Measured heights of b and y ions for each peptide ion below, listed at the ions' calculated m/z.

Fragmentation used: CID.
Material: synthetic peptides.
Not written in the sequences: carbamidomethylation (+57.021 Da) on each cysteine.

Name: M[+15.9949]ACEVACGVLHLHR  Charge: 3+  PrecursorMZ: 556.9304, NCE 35
175.119	0.01 "y1"
213.135	0.01 "y3^2+"
219.080	0.05 "b2"
281.664	0.01 "y4^2+"
312.178	0.03 "y2"
338.206	0.02 "y5^2+"
379.110	0.08 "b3"
387.740	0.02 "y6^2+"
416.251	0.04 "y7^2+"
425.262	0.05 "y3"
496.266	0.12 "y8^2+"
508.153	0.06 "b4"
531.785	0.40 "y9^2+"
562.321	0.03 "y4"
581.319	0.21 "y10^2+"
607.221	0.05 "b5"
622.765	0.01 "b11^2+"
645.840	0.38 "y11^2+"
675.405	0.04 "y5"
678.259	0.01 "b6"
679.307	0.01 "b12^2+"
725.856	1.00 "y12^2+"
747.836	0.04 "b13^2+"
761.374	0.20 "y13^2+"
774.473	0.01 "y6"
831.495	0.01 "y7"
838.289	0.01 "b7"
895.311	0.02 "b8"
991.525	0.01 "y8"
994.379	0.02 "b9"
1062.562	0.01 "y9"
1107.463	0.01 "b10"
1161.631	0.01 "y10"
1290.674	0.01 "y11"
1357.606	0.01 "b12"

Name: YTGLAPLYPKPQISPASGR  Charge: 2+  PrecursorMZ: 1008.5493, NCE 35
319.172	0.01 "y3"
322.140	0.01 "b3"
390.210	0.02 "y4"
435.224	0.01 "b4"
456.749	0.01 "y9^2+"
487.262	0.04 "y5"
506.261	0.03 "b5"
520.796	0.01 "y10^2+"
569.322	0.05 "y11^2+"
574.294	0.06 "y6"
601.334	0.01 "b11^2+"
603.314	0.01 "b6"
650.854	0.07 "y12^2+"
687.378	0.03 "y7"
707.396	0.01 "y13^2+"
716.398	0.04 "b7"
721.906	0.01 "b13^2+"
755.922	0.54 "y14^2+"
765.422	0.01 "b14^2+"
791.441	0.14 "y15^2+"
813.948	0.01 "b15^2+"
815.437	0.02 "y8"
847.983	0.02 "y16^2+"
849.467	0.01 "b16^2+"
876.494	0.10 "y17^2+"
879.461	0.13 "b8"
892.983	0.01 "b17^2+"
912.490	0.38 "y9"
921.493	0.01 "b18^2+"
927.018	0.03 "y18^2+"
976.514	0.12 "b9"
1040.585	0.03 "y10"
1104.609	0.01 "b10"
1137.637	1.00 "y11"
1201.662	0.01 "b11"
1300.701	0.22 "y12"
1329.720	0.01 "b12"
1413.785	0.04 "y13"
1442.804	0.03 "b13"
1510.838	0.57 "y14"
1529.836	0.03 "b14"
1581.875	0.08 "y15"
1626.889	0.01 "b15"
1694.959	0.01 "y16"
1697.926	0.01 "b16"
1751.980	0.01 "y17"
1784.958	0.01 "b17"
1841.980	0.01 "b18"

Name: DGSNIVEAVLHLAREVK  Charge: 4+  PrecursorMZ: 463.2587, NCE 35
147.113	0.01 "y1"
173.056	0.04 "b2"
188.116	0.01 "y3^2+"
201.459	0.02 "y5^3+"
246.181	0.05 "y2"
260.088	0.01 "b3"
266.166	0.01 "y4^2+"
284.840	0.02 "y7^3+"
301.685	0.01 "y5^2+"
322.535	0.01 "y8^3+"
355.557	0.01 "y9^3+"
358.227	0.02 "y6^2+"
374.131	0.03 "b4"
375.224	0.01 "y3"
379.236	0.10 "y10^3+"
422.251	0.11 "y11^3+"
426.756	0.07 "y7^2+"
455.273	1.00 "y12^3+"
483.298	0.09 "y8^2+"
487.215	0.14 "b5"
492.968	0.13 "y13^3+"
530.982	0.15 "y14^3+"
531.325	0.15 "y4"
535.618	0.05 "b15^3+"
559.993	0.27 "y15^3+"
568.291	0.24 "b11^2+"
568.351	0.24 "y10^2+"
568.641	0.24 "b16^3+"
579.000	0.08 "y16^3+"
586.283	0.02 "b6"
602.362	0.01 "y5"
624.833	0.01 "b12^2+"
632.872	0.32 "y11^2+"
660.351	0.01 "b13^2+"
682.406	0.17 "y12^2+"
715.326	0.01 "b7"
715.446	0.01 "y6"
738.402	0.01 "b14^2+"
738.948	0.03 "y13^2+"
786.363	0.01 "b8"
795.970	0.01 "y14^2+"
839.486	0.01 "y15^2+"
885.431	0.01 "b9"

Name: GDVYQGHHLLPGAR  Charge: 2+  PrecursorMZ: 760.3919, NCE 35
272.124	0.01 "b3"
303.178	0.01 "y3"
382.232	0.03 "y7^2+"
400.230	0.71 "y4"
435.187	0.04 "b4"
450.762	0.03 "y8^2+"
479.272	0.02 "y9^2+"
504.238	0.01 "b9^2+"
513.314	0.43 "y5"
543.302	0.06 "y10^2+"
560.780	0.01 "b10^2+"
563.246	0.03 "b5"
609.307	0.02 "b11^2+"
620.267	0.03 "b6"
624.833	0.12 "y11^2+"
626.398	0.28 "y6"
637.817	0.01 "b12^2+"
673.336	0.04 "b13^2+"
674.368	1.00 "y12^2+"
763.457	0.04 "y7"
894.385	0.15 "b8"
900.516	0.16 "y8"
957.538	0.36 "y9"
1007.469	0.34 "b9"
1085.596	0.11 "y10"
1120.553	0.88 "b10"
1217.606	0.01 "b11"
1248.660	0.03 "y11"
1274.628	0.01 "b12"
1345.665	0.06 "b13"

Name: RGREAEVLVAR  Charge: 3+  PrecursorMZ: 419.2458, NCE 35
173.116	0.02 "y3^2+"
175.119	0.48 "y1"
185.619	0.18 "b3^2+"
214.130	0.03 "b2"
246.156	0.21 "y2"
250.140	0.31 "b4^2+"
279.192	0.01 "y5^2+"
285.659	0.16 "b5^2+"
343.713	0.04 "y6^2+"
345.224	0.58 "y3"
350.180	0.65 "b6^2+"
370.231	0.19 "b3"
379.232	0.04 "y7^2+"
399.714	0.42 "b7^2+"
456.257	0.94 "b8^2+"
458.309	0.89 "y4"
505.791	1.00 "b9^2+"
541.309	0.67 "b10^2+"
550.315	0.44 "y10^2+"
557.377	0.64 "y5"
570.311	0.01 "b5"
686.420	0.11 "y6"
699.353	0.03 "b6"
757.457	0.15 "y7"
798.422	0.01 "b7"
886.499	0.04 "y8"
911.506	0.02 "b8"
1010.574	0.01 "b9"
1099.622	0.01 "y10"

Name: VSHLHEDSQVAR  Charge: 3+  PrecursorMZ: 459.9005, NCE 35
173.116	0.01 "y3^2+"
175.119	0.07 "y1"
187.108	0.09 "b2"
237.145	0.01 "y4^2+"
246.156	0.23 "y2"
280.661	0.02 "y5^2+"
287.658	0.15 "b5^2+"
324.167	0.08 "b3"
338.175	0.08 "y6^2+"
345.224	0.40 "y3"
352.180	0.17 "b6^2+"
402.696	0.03 "y7^2+"
409.693	0.35 "b7^2+"
437.251	0.04 "b4"
453.209	0.15 "b8^2+"
471.225	0.15 "y8^2+"
473.283	0.16 "y4"
517.239	0.26 "b9^2+"
527.767	0.43 "y9^2+"
560.315	0.36 "y5"
566.773	0.09 "b10^2+"
574.310	0.16 "b5"
596.297	1.00 "y10^2+"
602.291	0.03 "b11^2+"
639.813	0.99 "y11^2+"
675.342	0.23 "y6"
703.352	0.02 "b6"
804.385	0.13 "y7"
818.379	0.02 "b7"
905.411	0.02 "b8"
941.444	0.08 "y8"
1033.470	0.01 "b9"
1054.528	0.02 "y9"

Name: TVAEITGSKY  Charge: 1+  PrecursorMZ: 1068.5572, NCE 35
310.176	0.04 "y2"
397.208	0.18 "y3"
401.203	0.22 "b4"
454.230	0.31 "y4"
514.287	0.25 "b5"
555.277	1.00 "y5"
615.335	0.16 "b6"
668.361	0.66 "y6"
672.356	0.16 "b7"
759.388	0.46 "b8"
797.404	0.40 "y7"
868.441	0.80 "y8"
887.483	0.85 "b9"
967.509	0.03 "y9"

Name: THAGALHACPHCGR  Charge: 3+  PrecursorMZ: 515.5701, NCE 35
155.579	0.01 "b3^2+"
175.119	0.01 "y1"
184.090	0.01 "b4^2+"
232.140	0.01 "y2"
239.114	0.17 "b2"
265.119	0.01 "y4^2+"
276.150	0.01 "b6^2+"
310.151	0.05 "b3"
313.645	0.02 "y5^2+"
344.680	0.04 "b7^2+"
367.172	0.01 "b4"
380.198	0.03 "b8^2+"
392.171	0.02 "y3"
393.660	0.01 "y6^2+"
429.179	0.05 "y7^2+"
438.210	0.01 "b5"
460.214	0.07 "b9^2+"
508.740	0.01 "b10^2+"
529.230	0.01 "y4"
551.294	0.02 "b6"
554.250	0.02 "y9^2+"
577.270	0.01 "b11^2+"
589.769	0.02 "y10^2+"
618.280	0.24 "y11^2+"
626.283	0.13 "y5"
653.798	1.00 "y12^2+"
657.285	0.01 "b12^2+"
685.796	0.01 "b13^2+"
688.353	0.03 "b7"
722.328	0.01 "y13^2+"
759.390	0.01 "b8"
786.313	0.05 "y6"
857.351	0.04 "y7"
919.420	0.01 "b9"
994.409	0.01 "y8"
1016.473	0.01 "b10"
1107.494	0.01 "y9"
1153.532	0.01 "b11"

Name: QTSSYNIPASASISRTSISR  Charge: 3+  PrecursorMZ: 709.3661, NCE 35
230.114	0.01 "b2"
262.151	0.01 "y2"
282.161	0.01 "y5^2+"
317.146	0.01 "b3"
360.212	0.01 "y6^2+"
375.235	0.01 "y3"
404.178	0.01 "b4"
460.270	0.01 "y8^2+"
462.267	0.01 "y4"
539.304	0.01 "y10^2+"
563.315	0.01 "y5"
567.241	0.01 "b5"
582.820	0.02 "y11^2+"
618.339	0.02 "y12^2+"
666.865	1.00 "y13^2+"
681.284	0.01 "b6"
719.416	0.01 "y6"
723.407	0.21 "y14^2+"
780.429	0.53 "y15^2+"
782.392	0.03 "b15^2+"
794.368	0.01 "b7"
806.448	0.01 "y7"
861.960	0.16 "y16^2+"
876.432	0.01 "b17^2+"
919.532	0.02 "y8"
932.974	0.01 "b18^2+"
962.458	0.01 "b9"
976.490	0.01 "b19^2+"
999.516	0.02 "y19^2+"
1077.601	0.01 "y10"
1164.633	0.01 "y11"
1235.670	0.01 "y12"
1320.643	0.01 "b13"

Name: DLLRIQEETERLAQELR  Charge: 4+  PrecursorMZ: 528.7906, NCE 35
175.119	0.02 "y1"
209.126	0.01 "y3^2+"
229.118	1.00 "b2"
249.655	0.06 "b4^2+"
273.156	0.02 "y4^2+"
288.203	0.17 "y2"
295.847	0.01 "y7^3+"
306.197	0.06 "b5^2+"
308.674	0.01 "y5^2+"
338.861	0.02 "y8^3+"
342.202	0.16 "b3"
372.544	0.11 "y9^3+"
417.246	0.12 "y3"
434.748	0.21 "b7^2+"
443.267	0.10 "y7^2+"
458.572	0.08 "y11^3+"
461.912	0.05 "b11^3+"
498.303	0.20 "b4"
499.269	0.39 "b8^2+"
499.607	0.39 "b12^3+"
501.258	0.14 "y12^3+"
545.304	0.17 "y4"
549.793	0.17 "b9^2+"
565.972	0.06 "b14^3+"
608.987	0.09 "b15^3+"
611.388	0.14 "b5"
616.341	0.02 "y5"
646.681	0.03 "b16^3+"
666.376	0.07 "y16^3+"
687.355	0.85 "y11^2+"
692.365	0.07 "b11^2+"
729.425	0.01 "y6"
739.446	0.15 "b6"
748.907	0.13 "b12^2+"
751.384	0.12 "y12^2+"
784.426	0.09 "b13^2+"
807.926	0.24 "y13^2+"
848.455	0.03 "b14^2+"
868.489	0.08 "b7"
885.526	0.01 "y7"
912.976	0.01 "b15^2+"
942.518	0.01 "y15^2+"
969.518	0.01 "b16^2+"
997.531	0.02 "b8"
1227.622	0.01 "b10"

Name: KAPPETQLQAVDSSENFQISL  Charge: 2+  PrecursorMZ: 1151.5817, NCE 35
332.218	0.01 "y3"
394.245	0.01 "b4"
460.277	0.03 "y4"
523.287	0.03 "b5"
582.325	0.01 "b11^2+"
607.345	0.04 "y5"
624.335	0.04 "b6"
639.838	0.01 "b12^2+"
683.354	0.01 "b13^2+"
721.388	0.03 "y6"
752.394	0.07 "b7"
791.391	0.05 "b15^2+"
848.413	0.04 "b16^2+"
850.430	0.05 "y7"
865.478	0.30 "b8"
937.463	0.05 "y8"
985.976	0.43 "b18^2+"
993.536	0.33 "b9"
1024.495	0.21 "y9"
1042.518	1.00 "b19^2+"
1064.573	0.22 "b10"
1086.034	0.28 "b20^2+"
1139.521	0.09 "y10"
1163.642	0.42 "b11"
1238.590	0.08 "y11"
1278.669	0.34 "b12"
1309.627	0.09 "y12"
1365.701	0.13 "b13"
1437.686	0.07 "y13"
1452.733	0.06 "b14"
1550.770	0.03 "y14"
1581.776	0.10 "b15"
1678.828	0.02 "y15"
1695.818	0.10 "b16"
1779.876	0.02 "y16"
1842.887	0.14 "b17"
1908.919	0.01 "y17"
1970.945	0.01 "b18"

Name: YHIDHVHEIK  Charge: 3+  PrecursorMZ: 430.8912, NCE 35
147.113	0.06 "y1"
151.068	0.01 "b2^2+"
195.123	0.01 "y3^2+"
207.610	0.01 "b3^2+"
260.197	0.42 "y2"
263.653	0.07 "y4^2+"
265.124	0.01 "b4^2+"
301.130	0.51 "b2"
313.187	0.16 "y5^2+"
333.653	0.11 "b5^2+"
381.716	0.32 "y6^2+"
383.188	0.09 "b6^2+"
389.239	0.04 "y3"
414.214	0.09 "b3"
439.230	0.05 "y7^2+"
451.717	0.08 "b7^2+"
495.772	1.00 "y8^2+"
516.238	0.74 "b8^2+"
526.298	0.26 "y4"
529.241	0.12 "b4"
564.301	0.36 "y9^2+"
572.780	0.13 "b9^2+"
625.367	0.06 "y5"
666.299	0.15 "b5"
762.426	0.02 "y6"
765.368	0.04 "b6"
877.453	0.01 "y7"
902.427	0.01 "b7"
990.537	0.01 "y8"
1031.469	0.01 "b8"

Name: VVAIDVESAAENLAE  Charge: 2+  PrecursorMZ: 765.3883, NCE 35
219.098	0.06 "y2"
270.181	0.10 "b3"
332.182	0.12 "y3"
383.265	0.17 "b4"
446.225	0.22 "y4"
498.292	0.25 "b5"
575.267	0.49 "y5"
597.361	0.62 "b6"
646.304	1.00 "y6"
717.341	0.29 "y7"
726.403	0.80 "b7"
804.373	0.81 "y8"
813.435	0.20 "b8"
884.472	0.97 "b9"
933.416	0.59 "y9"
955.509	0.66 "b10"
1032.484	0.29 "y10"
1084.552	0.50 "b11"
1147.511	0.21 "y11"
1198.595	0.60 "b12"
1260.595	0.08 "y12"
1311.679	0.68 "b13"
1331.633	0.01 "y13"
1382.716	0.28 "b14"